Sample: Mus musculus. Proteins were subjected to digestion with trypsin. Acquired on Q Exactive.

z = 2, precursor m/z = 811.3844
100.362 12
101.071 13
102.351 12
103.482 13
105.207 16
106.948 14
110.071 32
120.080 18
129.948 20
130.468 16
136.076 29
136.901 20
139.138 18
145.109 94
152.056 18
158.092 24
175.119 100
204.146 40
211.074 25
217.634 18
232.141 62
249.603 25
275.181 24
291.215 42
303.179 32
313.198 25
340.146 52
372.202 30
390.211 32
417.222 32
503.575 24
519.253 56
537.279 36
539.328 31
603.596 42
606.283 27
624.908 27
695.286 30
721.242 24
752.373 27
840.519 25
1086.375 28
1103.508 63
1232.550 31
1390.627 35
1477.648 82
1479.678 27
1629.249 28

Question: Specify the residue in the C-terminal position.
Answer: It is arginine (R).

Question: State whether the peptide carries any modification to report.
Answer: Yes. Mods: an iTRAQ 4-plex tag on the N-terminus.

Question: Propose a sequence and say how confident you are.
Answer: [iTRAQ4plex]-SASESYTQSFQSR (confident, 99%)

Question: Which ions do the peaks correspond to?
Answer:
101.07,immonium Q
120.08,immonium F
136.08,immonium Y
145.11,tag ion
158.09,y1-NH3
175.12,y1
204.15,a1
232.14,b1
275.18,a2
303.18,b2
372.20,b3-H2O
390.21,b3
519.25,b4
537.28,y4
606.28,b5
752.37,y6
1103.51,y9
1232.55,b10
1390.63,y12

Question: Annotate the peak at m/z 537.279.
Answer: m/z 537.279 is due to y4, that is, the last 4 residues (FQSR), charge 1+.

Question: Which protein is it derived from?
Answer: Phosphatidylinositol 4-kinase type 2-alpha (Pi4k2a, Q2TBE6), residues 460 to 472.

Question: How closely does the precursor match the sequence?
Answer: The calculated value is m/z 811.3824, and the resulting error is +2.5 ppm.

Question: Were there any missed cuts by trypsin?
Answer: No missed cleavages.